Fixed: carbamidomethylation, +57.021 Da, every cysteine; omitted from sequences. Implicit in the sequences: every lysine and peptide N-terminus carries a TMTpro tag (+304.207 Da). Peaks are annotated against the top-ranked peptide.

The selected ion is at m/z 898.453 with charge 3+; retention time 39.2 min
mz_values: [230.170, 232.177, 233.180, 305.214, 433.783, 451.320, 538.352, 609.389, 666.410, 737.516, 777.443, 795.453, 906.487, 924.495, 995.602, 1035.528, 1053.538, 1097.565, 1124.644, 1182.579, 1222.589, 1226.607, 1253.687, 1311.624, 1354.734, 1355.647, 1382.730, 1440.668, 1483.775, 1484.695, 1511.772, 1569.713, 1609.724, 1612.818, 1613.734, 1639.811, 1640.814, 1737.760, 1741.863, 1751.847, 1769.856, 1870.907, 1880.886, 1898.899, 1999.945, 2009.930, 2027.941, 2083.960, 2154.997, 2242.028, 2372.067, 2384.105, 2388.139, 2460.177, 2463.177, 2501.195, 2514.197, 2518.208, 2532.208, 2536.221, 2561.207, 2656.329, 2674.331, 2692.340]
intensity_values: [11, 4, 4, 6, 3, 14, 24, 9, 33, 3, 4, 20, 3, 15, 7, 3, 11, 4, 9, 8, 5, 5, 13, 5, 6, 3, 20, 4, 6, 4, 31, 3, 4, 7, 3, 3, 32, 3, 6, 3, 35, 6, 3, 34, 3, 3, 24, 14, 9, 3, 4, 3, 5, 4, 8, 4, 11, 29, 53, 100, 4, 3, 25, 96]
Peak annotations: [(451.320, "y1 +K"), (538.352, "y2 +S"), (609.389, "y3 +A"), (666.410, "y4 +G"), (795.453, "y5 +E"), (924.495, "y6 +E"), (1053.538, "y7 +E"), (1182.579, "y8 +E"), (1311.624, "y9 +E"), (1440.668, "y10 +E"), (1569.713, "y11 +E"), (737.516, "b1 +K"), (433.783, "b2(2+) +E"), (995.602, "b3 +E"), (1124.644, "b4 +E"), (1253.687, "b5 +E"), (1382.730, "b6 +E"), (1511.772, "b7 +E"), (1640.814, "b8 +E"), (1769.856, "b9 +E"), (1898.899, "b10 +E"), (2027.941, "b11 +E"), (777.443, "y5-H2O"), (906.487, "y6-H2O"), (1035.528, "y7-H2O"), (1751.847, "b9-H2O"), (1880.886, "b10-H2O"), (2009.930, "b11-H2O"), (1354.734, "a6"), (1483.775, "a7"), (1612.818, "a8"), (1741.863, "a9"), (1870.907, "a10"), (1999.945, "a11"), (305.214, "whole tag")]
Sequence: KEEEEEEEEEEGASK
Estimated probability: 99%
Mods: only the fixed ones
Formula: C94[13C]21H184N20[15N]6O46
Bonds covered: 14 of 14
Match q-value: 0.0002
Organism: Rattus norvegicus

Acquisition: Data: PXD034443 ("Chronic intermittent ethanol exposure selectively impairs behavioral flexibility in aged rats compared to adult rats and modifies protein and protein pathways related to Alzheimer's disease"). Sampled organism(s): Rattus norvegicus. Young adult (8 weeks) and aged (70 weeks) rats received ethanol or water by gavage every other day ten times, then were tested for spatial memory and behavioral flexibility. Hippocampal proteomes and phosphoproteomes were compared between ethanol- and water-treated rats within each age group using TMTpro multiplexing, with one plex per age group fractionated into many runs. Enzymatic digestion was performed using trypsin. Instrument used: Q Exactive HF.